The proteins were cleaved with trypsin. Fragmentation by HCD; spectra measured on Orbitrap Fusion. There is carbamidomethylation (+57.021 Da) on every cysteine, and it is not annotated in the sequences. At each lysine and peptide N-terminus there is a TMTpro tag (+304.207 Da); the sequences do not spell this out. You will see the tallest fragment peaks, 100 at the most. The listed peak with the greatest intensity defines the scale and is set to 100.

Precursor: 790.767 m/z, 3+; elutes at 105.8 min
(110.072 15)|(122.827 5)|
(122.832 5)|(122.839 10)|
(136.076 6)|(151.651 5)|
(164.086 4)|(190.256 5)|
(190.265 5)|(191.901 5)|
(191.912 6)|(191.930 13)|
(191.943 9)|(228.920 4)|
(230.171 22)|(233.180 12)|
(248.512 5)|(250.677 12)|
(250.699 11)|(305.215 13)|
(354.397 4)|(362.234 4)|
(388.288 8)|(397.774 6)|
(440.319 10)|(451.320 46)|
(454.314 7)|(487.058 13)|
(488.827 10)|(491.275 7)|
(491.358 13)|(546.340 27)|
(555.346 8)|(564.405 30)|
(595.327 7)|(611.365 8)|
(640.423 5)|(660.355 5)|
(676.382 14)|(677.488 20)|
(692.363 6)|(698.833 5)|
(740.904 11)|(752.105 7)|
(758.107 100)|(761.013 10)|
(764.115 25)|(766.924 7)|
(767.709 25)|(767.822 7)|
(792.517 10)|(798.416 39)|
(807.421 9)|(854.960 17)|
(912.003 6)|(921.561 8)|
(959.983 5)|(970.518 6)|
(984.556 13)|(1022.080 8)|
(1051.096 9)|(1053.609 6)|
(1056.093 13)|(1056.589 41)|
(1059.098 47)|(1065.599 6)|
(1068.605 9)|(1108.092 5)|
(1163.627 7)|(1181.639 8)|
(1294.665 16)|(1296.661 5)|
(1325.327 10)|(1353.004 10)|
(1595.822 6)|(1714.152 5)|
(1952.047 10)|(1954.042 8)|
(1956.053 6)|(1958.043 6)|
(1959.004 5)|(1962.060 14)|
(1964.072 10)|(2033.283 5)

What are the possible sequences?
GKIS[+79.9663]DEMEDIIK
Posterior probability: 0.99

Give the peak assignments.
758.107 prec-98^3 | 451.320 y1 | 798.416 b9-98^2 | 564.405 y2 | 546.340 b5-98^2 | 677.488 y3 | 854.960 b10-98^2 | 676.382 b7-98^2 | 305.215 tag ion | 740.904 b8-98^2 | 792.517 y4 | 488.827 b4-98^2 | 1181.639 y7 | 921.561 y5 | 595.327 b5^2 | 454.314 b3^2 | 1163.627 y7-18 | 1595.822 b9-98 | 397.774 b2^2 | 1296.661 y8 | 362.234 b1

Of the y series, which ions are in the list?
y1, y2, y3, y4, y5, y7 and y8.